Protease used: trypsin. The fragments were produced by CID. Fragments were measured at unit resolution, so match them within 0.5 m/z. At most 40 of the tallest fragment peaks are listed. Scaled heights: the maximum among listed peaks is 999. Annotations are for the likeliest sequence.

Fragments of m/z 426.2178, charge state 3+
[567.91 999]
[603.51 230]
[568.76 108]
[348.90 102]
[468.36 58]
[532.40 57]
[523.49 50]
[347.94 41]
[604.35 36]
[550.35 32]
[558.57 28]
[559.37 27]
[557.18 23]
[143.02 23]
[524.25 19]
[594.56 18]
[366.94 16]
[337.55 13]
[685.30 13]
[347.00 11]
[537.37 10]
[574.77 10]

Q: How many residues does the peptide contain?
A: Residue count: 12.

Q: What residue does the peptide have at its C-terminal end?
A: K, that is, lysine.

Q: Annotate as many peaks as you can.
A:
143.02,b2
468.36,y8^2
532.40,y9^2
557.18,y5
567.91,y10^2
603.51,y11^2
685.30,y6

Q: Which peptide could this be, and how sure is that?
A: AAAQHIQDTHGK, probability 99%